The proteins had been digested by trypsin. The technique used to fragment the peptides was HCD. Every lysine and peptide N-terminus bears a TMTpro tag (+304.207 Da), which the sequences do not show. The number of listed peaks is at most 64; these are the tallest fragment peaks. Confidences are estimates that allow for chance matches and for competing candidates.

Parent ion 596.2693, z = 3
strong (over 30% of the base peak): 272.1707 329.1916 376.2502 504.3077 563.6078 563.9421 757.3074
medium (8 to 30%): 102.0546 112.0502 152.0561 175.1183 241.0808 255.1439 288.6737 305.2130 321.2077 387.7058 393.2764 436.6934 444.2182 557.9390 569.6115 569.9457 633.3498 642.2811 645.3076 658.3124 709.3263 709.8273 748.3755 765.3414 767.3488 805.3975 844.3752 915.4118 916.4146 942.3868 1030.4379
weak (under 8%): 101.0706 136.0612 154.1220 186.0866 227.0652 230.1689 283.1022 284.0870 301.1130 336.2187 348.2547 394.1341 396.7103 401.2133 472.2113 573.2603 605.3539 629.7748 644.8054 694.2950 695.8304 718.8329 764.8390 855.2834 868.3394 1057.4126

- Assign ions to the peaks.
  y1: 175.1183
y2: 272.1707
y3: 401.2133
y6: 658.3124
y8: 844.3752
y9: 915.4118
y10: 1030.4379
b2(2+): 288.6737
b4(2+): 436.6934
b5(2+): 472.2113
y2-NH3: 255.1439
b4-H3PO4(2+): 387.7058
b10-H3PO4(2+): 644.8054
b11-H3PO4(2+): 709.3263
prec-H3PO4(3+): 563.6078
imm. E: 102.0546
tag ion: 305.2130
b11-H3PO4(2+) M+1: 709.8273
y9 M+1: 916.4146

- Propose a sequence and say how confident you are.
  1. RDT(+79.97)DAGEGAEEPR [0.98]

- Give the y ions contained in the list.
  y1, y2, y3, y6, y8, y9 and y10.

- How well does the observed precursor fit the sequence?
  +0.3 ppm, based on a calculated m/z of 596.2691.

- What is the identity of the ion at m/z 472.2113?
  The ion b5(2+) accounts for m/z 472.2113: the first 5 residues (RDTDA), charge 2+.

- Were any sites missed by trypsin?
  1, C-terminal to R1.